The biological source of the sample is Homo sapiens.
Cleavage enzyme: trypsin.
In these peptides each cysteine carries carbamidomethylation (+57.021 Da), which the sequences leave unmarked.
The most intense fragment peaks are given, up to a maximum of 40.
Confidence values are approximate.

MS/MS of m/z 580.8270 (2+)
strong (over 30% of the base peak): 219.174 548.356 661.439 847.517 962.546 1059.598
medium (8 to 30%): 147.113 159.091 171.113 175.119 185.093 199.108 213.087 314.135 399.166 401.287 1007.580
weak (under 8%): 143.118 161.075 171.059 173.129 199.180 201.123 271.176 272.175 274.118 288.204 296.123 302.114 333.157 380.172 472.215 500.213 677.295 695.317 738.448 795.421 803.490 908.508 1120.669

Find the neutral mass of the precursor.
That works out to 1159.639 Da: (m/z − 1.00728) × 2.

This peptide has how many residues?
Residue count: 9.

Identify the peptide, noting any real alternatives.
TPDWIFLLR
ID confidence: 99%
Competing matches: none

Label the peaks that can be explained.
- Imm-W, 159.091
- a2, 171.113
- y1, 175.119
- internal-PD-CO, 185.093
- b2, 199.108
- internal-PD, 213.087
- y2-NH3, 271.176
- internal-DW-CO, 274.118
- y2, 288.204
- b3-H2O, 296.123
- internal-DW, 302.114
- b3, 314.135
- internal-PDW, 399.166
- y3, 401.287
- a4, 472.215
- b4, 500.213
- y4, 548.356
- y5, 661.439
- y6, 847.517
- y7, 962.546
- y8, 1059.598

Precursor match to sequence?
The theoretical m/z is 580.8268, which gives an error of +0.4 ppm.

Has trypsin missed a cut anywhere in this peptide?
Zero missed sites.

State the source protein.
Clathrin heavy chain 2 (CLTCL1, P53675), residues 511 to 519 (other genes whose proteins hold it: 1).